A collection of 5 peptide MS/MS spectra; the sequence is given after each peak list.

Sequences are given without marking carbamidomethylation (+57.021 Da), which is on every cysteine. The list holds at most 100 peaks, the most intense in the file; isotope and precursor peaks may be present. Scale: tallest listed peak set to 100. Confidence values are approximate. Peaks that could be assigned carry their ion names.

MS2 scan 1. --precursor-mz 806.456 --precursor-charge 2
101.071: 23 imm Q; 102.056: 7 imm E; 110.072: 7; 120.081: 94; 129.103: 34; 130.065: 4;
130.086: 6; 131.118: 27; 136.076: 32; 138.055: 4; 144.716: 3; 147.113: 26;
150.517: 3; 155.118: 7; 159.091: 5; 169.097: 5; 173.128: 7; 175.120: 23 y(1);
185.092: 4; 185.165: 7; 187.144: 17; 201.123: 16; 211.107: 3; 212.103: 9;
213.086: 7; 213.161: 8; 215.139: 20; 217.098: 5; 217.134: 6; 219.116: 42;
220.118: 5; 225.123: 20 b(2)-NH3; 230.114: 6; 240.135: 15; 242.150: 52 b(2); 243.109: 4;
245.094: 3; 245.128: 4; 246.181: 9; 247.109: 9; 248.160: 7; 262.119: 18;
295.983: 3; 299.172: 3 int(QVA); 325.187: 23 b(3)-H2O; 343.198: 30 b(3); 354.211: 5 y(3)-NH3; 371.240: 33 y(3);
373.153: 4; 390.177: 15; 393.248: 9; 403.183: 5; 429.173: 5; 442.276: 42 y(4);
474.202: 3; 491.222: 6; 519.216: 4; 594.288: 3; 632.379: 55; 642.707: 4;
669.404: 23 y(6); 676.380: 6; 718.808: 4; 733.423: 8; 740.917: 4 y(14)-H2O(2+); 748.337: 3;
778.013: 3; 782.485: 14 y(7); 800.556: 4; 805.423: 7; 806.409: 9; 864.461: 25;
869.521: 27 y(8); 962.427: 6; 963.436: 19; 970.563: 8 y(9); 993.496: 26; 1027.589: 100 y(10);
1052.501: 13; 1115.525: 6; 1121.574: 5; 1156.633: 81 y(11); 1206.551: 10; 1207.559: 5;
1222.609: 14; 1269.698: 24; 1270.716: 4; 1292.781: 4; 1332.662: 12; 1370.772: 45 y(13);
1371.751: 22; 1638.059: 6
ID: LQTLEGTSIQVAPVR (confidence 0.99)
Matched intensity: 40% | Neutral mass: 1610.897 Da

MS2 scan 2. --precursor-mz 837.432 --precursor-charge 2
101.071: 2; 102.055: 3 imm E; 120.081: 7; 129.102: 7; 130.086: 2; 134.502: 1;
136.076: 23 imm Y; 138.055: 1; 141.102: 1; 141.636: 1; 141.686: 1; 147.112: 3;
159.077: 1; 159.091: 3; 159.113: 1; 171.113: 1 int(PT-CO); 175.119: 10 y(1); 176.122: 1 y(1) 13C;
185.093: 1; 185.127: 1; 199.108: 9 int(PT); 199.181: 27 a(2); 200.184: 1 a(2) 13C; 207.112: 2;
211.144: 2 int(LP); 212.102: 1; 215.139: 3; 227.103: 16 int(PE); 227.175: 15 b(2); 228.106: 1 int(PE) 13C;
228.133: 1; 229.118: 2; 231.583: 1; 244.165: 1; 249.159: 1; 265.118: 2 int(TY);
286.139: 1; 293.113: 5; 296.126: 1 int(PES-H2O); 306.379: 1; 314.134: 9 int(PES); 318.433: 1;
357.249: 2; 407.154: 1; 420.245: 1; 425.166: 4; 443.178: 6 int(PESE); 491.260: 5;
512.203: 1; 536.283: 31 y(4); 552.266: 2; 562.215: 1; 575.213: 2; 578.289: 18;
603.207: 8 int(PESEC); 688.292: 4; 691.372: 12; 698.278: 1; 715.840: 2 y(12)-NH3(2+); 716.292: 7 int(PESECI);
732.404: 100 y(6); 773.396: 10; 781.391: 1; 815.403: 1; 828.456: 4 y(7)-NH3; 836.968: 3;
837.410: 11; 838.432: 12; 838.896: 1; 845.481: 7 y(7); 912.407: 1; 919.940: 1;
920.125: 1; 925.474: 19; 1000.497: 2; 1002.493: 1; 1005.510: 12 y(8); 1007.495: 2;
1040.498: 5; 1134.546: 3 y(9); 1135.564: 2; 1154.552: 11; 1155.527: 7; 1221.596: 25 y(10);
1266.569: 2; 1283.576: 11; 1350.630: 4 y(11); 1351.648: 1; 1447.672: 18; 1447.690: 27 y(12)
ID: ILPESECIPVPTYR (confidence 0.99)
Matched intensity: 60% | Neutral mass: 1672.849 Da

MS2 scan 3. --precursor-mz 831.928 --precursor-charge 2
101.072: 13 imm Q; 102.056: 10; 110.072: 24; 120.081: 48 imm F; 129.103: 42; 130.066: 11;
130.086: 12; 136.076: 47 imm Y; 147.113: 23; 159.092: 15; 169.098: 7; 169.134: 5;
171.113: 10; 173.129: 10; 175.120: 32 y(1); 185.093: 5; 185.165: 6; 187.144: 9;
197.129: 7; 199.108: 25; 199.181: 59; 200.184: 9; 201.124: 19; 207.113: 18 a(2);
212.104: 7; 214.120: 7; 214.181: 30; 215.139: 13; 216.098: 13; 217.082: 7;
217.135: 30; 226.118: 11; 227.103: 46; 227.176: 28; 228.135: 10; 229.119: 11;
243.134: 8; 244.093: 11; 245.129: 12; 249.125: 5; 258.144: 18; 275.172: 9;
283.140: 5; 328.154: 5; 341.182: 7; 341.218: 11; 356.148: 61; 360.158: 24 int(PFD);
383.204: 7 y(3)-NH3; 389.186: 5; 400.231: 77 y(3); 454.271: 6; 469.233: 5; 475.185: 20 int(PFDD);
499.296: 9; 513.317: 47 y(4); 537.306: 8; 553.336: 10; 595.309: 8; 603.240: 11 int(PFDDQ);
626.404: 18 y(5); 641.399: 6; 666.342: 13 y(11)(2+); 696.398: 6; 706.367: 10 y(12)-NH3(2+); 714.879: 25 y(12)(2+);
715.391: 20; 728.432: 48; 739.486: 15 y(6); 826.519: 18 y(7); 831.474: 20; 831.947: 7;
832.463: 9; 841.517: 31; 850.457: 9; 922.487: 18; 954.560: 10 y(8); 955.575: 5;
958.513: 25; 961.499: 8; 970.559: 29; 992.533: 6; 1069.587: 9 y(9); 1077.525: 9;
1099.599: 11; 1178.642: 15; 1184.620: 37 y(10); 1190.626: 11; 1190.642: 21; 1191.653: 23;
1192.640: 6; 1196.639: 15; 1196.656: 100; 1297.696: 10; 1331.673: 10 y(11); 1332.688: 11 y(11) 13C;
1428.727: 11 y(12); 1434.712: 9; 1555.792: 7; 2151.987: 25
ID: YAPFDDQSLILPQR (confidence 0.99)
Matched intensity: 30% | Neutral mass: 1661.841 Da

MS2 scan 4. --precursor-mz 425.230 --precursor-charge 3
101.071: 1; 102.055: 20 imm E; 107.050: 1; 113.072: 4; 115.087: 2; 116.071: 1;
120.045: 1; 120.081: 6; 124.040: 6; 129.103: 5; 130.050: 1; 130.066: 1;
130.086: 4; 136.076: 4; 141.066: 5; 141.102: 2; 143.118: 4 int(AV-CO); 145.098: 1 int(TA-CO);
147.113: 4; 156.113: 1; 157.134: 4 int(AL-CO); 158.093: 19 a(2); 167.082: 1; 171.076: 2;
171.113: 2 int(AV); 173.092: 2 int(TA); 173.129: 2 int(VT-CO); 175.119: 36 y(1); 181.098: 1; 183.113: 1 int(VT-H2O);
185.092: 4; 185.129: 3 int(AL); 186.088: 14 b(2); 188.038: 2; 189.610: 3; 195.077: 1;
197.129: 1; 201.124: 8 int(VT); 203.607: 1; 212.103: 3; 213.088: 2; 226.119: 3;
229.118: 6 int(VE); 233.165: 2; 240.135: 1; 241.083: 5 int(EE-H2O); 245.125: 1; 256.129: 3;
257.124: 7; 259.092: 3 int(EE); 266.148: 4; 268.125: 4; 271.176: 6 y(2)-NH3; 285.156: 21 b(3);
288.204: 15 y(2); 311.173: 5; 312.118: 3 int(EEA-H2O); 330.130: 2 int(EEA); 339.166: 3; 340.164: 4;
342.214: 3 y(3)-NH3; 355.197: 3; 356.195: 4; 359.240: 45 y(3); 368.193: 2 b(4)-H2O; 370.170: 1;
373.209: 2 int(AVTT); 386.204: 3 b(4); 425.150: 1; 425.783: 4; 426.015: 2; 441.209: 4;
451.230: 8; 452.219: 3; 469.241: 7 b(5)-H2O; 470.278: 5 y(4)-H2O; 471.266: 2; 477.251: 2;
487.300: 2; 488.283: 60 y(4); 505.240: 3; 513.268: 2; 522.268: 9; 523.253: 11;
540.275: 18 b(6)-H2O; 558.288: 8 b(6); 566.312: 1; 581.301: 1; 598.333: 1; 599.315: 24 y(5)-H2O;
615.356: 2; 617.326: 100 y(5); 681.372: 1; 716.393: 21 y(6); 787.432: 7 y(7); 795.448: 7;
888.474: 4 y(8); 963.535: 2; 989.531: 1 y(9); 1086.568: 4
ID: NAVTTAVEEALR (confidence 0.99)
Matched intensity: 72% | Neutral mass: 1272.668 Da

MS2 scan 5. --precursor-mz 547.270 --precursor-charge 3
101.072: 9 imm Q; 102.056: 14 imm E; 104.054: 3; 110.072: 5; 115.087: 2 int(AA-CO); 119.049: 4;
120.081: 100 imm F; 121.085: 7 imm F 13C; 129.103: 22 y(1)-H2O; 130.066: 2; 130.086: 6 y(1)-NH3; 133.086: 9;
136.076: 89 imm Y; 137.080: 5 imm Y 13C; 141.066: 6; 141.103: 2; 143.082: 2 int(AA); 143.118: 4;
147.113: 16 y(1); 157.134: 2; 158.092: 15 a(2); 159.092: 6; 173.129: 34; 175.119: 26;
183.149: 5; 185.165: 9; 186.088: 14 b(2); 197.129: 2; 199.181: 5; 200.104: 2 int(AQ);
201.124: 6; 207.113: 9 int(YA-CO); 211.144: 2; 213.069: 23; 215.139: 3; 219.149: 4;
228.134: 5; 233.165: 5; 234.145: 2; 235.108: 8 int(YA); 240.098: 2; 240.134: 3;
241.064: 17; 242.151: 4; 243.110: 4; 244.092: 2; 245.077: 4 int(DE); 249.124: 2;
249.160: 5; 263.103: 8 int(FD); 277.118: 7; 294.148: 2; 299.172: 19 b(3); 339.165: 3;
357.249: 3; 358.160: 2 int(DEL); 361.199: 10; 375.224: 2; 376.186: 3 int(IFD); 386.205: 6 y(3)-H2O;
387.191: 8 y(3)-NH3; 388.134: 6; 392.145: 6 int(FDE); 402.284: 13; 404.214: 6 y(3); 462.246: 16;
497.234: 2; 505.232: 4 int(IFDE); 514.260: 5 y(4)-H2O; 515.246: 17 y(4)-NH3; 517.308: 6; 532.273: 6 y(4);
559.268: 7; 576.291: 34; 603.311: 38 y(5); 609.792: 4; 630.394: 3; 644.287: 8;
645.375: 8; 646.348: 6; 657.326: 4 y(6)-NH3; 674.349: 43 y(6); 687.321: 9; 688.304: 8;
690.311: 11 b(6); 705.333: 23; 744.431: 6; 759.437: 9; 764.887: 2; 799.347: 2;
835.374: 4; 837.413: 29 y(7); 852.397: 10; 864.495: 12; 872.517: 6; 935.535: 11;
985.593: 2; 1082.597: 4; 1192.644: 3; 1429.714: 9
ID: NAIFDELYAAQQEK (confidence 0.99)
Matched intensity: 53% | Neutral mass: 1638.788 Da

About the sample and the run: The sample comes from Trypanosoma brucei. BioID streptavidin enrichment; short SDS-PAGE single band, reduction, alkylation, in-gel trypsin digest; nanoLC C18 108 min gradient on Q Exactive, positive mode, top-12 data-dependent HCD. The digesting enzyme was trypsin. The instrument used was Q Exactive. Fragments with a clear isotope pattern were recalculated as singly charged ions.